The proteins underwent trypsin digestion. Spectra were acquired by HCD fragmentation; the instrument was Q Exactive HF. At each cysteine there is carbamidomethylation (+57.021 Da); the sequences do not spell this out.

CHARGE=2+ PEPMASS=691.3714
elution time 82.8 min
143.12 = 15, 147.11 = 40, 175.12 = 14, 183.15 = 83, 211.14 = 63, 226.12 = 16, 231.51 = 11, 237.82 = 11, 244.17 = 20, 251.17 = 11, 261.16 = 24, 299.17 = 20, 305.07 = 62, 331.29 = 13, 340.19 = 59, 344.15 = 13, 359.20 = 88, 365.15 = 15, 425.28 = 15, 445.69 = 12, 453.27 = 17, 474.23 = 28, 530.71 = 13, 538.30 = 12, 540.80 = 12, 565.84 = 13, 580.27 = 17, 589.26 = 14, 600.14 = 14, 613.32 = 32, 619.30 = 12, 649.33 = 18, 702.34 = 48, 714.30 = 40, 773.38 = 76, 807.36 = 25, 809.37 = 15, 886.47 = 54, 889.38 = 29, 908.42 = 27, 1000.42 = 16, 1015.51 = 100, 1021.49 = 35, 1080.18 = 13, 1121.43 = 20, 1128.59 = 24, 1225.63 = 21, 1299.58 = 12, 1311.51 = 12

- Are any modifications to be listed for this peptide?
  No, none to report.

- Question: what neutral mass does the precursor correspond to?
  First m/z − 1.00728, then × 2: 1380.728 Da.

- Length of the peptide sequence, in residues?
  The peptide is 13 residues long.

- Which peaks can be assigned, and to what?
  175.12 y1, 359.20 y3, 474.23 y4, 589.26 y5, 702.34 y6, 773.38 y7, 886.47 y8, 1015.51 y9, 1128.59 y10, 1225.63 y11, 613.32 y11^2+, 340.19 internal PIE, 344.15 internal LDD, 453.27 internal PIEI

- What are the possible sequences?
  GVPIEIALDDPSR
P(correct): 99%

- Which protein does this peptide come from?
  Neuronal cell adhesion molecule (Nrcam, Q810U4), residues 392 to 404.